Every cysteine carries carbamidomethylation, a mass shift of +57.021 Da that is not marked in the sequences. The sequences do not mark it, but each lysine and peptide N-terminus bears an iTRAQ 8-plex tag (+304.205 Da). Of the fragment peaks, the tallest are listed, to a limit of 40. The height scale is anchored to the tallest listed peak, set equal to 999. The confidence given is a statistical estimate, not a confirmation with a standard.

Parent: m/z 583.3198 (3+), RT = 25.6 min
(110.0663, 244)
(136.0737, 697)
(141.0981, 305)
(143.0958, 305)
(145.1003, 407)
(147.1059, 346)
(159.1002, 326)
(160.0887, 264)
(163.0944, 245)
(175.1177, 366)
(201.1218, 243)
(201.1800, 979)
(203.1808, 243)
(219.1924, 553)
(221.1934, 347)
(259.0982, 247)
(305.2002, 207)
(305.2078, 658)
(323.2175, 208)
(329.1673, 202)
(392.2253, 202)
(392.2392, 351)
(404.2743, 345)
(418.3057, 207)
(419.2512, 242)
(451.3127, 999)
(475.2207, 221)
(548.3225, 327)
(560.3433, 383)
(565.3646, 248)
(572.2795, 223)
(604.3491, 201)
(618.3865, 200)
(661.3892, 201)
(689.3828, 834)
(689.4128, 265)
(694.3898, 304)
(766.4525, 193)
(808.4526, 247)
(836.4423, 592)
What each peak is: b1 at 392.2392 | y1 at 451.3127 | b3 at 560.3433 | y2 at 565.3646 | b4 at 689.3828 | a5 at 808.4526 | b5 at 836.4423
Shortlist:
#1 SPAEFFAENK, 99%
Modifications: only the fixed ones | Elemental formula: C66[13C]14H122N18[15N]2O23 | Error: -1.5 ppm | Matched intensity: 26% | Bond coverage: 6 of 9 | Species: Arachis hypogaea

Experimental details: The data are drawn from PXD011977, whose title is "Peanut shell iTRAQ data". Source species: Arachis hypogaea. Experimental condition: run type: fraction series; material: shell; extract: high-pH reversed-phase peptide fraction; itraq channels: mixed treatment conditions. Digestion: trypsin. The data come from TripleTOF 5600.